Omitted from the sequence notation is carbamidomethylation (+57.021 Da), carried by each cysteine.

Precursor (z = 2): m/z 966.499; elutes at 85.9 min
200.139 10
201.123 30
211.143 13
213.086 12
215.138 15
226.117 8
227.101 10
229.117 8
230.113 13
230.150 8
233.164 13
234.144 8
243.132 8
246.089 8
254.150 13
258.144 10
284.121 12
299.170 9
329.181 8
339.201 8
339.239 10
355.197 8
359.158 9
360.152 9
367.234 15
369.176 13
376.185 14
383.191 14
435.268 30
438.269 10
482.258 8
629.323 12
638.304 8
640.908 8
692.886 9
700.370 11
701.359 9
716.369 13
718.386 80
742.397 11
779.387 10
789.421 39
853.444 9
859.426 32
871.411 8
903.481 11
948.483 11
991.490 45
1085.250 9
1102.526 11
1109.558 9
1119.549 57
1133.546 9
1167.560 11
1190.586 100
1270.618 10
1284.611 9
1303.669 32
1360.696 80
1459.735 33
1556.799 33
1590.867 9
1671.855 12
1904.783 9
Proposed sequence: IFDPVGLAQW[Oxidation]APADFLR, 90%
Modified residues: oxidation on W10 | Molecular formula: C92H134N22O24 | Cleavages seen: 11 of 16 | From protein: Fucoxanthin chlorophyll a/c protein, deviant (PHATRDRAFT_48798, B7G8E5) | Observed mass: 1930.983 Da | Order taken from the database: I1-F2, P12-D14, F15-R17
Peak annotations: 213.086: internal DP; 233.164: a2; 254.150: internal PVG; 284.121: internal PAD; 360.152: internal FDP; 367.234: internal PVGL; 369.176: internal DPVG; 376.185: b3; 435.268: y3; 438.269: internal PVGLA; 629.323: b6; 700.370: y6-H2O; 701.359: y6-NH3; 718.386: y6; 742.397: b7; 789.421: y7; 991.490: y8; 1102.526: y9-NH3; 1119.549: y9; 1190.586: y10; 1303.669: y11; 1360.696: y12; 1459.735: y13; 1556.799: y14; 1671.855: y15

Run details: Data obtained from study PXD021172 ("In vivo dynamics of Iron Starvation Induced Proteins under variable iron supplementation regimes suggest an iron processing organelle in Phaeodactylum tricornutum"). Sample origin: Phaeodactylum tricornutum. Protease used: trypsin. Acquisition was done on Q Exactive Plus.